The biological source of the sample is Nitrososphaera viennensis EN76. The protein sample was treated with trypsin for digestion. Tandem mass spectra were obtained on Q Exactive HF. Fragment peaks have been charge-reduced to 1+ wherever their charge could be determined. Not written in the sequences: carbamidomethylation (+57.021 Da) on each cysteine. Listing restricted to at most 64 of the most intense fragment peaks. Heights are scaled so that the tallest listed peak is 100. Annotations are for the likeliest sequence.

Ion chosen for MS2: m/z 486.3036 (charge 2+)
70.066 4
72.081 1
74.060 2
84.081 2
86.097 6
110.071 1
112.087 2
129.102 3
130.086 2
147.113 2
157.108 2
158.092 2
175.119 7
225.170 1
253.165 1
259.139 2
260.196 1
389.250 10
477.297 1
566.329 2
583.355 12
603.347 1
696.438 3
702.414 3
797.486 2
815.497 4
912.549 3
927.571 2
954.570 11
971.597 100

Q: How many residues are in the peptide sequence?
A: Its length is 8 residues.

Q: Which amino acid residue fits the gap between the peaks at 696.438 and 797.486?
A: Observed difference: 101.048. Matching residue: threonine (T). Residue mass: 101.048.

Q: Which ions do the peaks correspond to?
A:
* 971.60 = precursor
* 583.36 = b5
* 389.25 = y3
* 175.12 = y1
* 86.10 = immonium L/I
* 815.50 = y7
* 702.41 = y6
* 696.44 = b6
* 157.11 = y1-H2O
* 566.33 = b5-NH3
* 797.49 = b7
* 74.06 = immonium T
* 259.14 = y2-NH3
* 158.09 = y1-NH3
* 112.09 = immonium R-NH3
* 72.08 = immonium V
* 253.17 = b2-NH3
* 603.35 = y5
* 477.30 = precursor-H2O++

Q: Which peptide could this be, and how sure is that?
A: RIVVDLTR
Match probability: 0.99

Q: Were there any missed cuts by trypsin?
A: Missed cleavages: 1; C-terminal to R1.

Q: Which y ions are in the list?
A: y1, y3, y5, y6 and y7.

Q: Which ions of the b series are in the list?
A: b5, b6 and b7.

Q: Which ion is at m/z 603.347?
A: The ion y5 gives the peak at m/z 603.347; it corresponds to the last 5 residues (VDLTR), charge 1+.